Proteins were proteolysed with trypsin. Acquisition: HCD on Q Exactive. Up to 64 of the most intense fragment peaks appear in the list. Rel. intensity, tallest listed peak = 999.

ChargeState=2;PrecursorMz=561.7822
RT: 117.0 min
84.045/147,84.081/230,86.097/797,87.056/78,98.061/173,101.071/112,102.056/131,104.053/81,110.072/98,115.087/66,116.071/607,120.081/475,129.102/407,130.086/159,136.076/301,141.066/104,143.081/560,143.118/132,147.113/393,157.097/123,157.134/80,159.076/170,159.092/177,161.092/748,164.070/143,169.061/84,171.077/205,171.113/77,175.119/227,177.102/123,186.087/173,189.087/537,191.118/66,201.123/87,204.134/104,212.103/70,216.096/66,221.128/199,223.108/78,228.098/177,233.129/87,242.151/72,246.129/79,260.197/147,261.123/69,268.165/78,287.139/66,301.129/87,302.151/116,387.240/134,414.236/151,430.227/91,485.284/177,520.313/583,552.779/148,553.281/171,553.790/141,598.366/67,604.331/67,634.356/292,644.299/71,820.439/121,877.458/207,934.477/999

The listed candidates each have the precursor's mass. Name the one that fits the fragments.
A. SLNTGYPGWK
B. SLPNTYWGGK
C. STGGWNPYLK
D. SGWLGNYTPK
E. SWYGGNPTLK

(C)

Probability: 0.99
Matched peaks: 84.081 = K-NH3 immonium; 86.097 = L/I immonium; 87.056 = N immonium; 129.102 = y1-H2O; 130.086 = y1-NH3; 136.076 = Y immonium; 141.066 = int TG-H2O; 147.113 = y1; 159.076 = int TG; 159.092 = W immonium; 161.092 = a2; 171.077 = b2-H2O; 189.087 = b2; 212.103 = int NP; 216.096 = int TGG; 228.098 = b3-H2O; 233.129 = int PY-CO; 260.197 = y2; 261.123 = int PY; 301.129 = int WN; 520.313 = y4; 552.779 = prec-H2O++; 553.281 = prec-H2O++ isotope; 634.356 = y5; 820.439 = y6; 877.458 = y7; 934.477 = y8